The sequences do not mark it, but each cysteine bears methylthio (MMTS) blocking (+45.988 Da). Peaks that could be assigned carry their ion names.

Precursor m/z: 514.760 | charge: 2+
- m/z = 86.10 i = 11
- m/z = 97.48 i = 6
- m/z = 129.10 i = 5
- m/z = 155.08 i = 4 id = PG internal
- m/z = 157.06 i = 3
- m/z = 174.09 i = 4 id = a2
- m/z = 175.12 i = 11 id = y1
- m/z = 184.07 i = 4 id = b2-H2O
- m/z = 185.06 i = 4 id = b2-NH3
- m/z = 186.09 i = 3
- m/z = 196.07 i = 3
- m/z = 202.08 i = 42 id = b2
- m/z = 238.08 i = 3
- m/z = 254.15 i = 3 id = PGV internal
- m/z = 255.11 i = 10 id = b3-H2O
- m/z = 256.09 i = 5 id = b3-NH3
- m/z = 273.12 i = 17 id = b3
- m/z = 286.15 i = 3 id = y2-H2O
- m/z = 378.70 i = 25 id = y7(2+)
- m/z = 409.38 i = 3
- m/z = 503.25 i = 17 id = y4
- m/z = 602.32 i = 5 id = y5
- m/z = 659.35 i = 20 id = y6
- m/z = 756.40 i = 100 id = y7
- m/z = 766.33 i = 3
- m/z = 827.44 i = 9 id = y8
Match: NSAPGVAQER
Confidence: very high
Intensity explained: 88% | Bonds covered: 6 of 9 | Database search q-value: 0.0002 | Organism: Saccharomyces cerevisiae

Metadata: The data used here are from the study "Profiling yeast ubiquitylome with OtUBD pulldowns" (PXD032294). The sample comes from Saccharomyces cerevisiae. Yeast grown in YPD to mid-log phase and lysed by cryogrinding with NEM. Lysate was native or urea-denatured, then pulled down with OtUBD or control resin and eluted with glycine pH 2.5. Proteins were MMTS-alkylated, trypsin-digested and analysed by LC-MS/MS on a Q Exactive. Sample details: material: whole cell lysate, affinity pulldown eluate; medium: YPD; time: mid-exponential phase. Enzyme: trypsin. MS/MS acquired on Q Exactive.